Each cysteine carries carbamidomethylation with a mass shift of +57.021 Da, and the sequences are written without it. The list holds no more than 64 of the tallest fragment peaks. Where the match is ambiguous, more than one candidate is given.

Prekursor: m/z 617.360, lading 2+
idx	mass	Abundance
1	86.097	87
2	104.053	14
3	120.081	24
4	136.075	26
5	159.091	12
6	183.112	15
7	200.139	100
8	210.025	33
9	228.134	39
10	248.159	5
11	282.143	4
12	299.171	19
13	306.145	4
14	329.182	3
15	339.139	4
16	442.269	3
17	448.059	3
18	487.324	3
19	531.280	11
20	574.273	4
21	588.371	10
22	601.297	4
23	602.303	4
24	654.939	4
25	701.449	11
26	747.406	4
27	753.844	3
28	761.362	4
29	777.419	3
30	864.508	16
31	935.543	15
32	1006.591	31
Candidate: NIAAYITNLLK
Conf.: very strong, 99%
Mods: none
Monoisotopic mass: 1232.7129 Da
Matched intensity: 72%
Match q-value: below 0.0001
Taxon: Caenorhabditis elegans
Residues whose order the peaks leave open: N1-I2, N8-K11
Ion assignments:
y4 487.324
y5 588.371
y6 701.449
y7 864.508
y8 935.543
y9 1006.591
b2 228.134
b3 299.171
b7 747.406
b3-NH3 282.143
a2 200.139
AAY internal 306.145
ITN internal 329.182
ITNL internal 442.269
immonium L/I 86.097
immonium Y 136.075

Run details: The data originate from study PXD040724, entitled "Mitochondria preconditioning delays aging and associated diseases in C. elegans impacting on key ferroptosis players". Organism: Caenorhabditis elegans. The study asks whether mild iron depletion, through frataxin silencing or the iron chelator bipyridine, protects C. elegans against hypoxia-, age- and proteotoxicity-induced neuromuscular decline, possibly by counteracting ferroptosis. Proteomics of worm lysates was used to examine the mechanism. Sample details: material: whole worms; extract: tryptic digest of worm lysate. Protease: trypsin. Instrument: Q Exactive.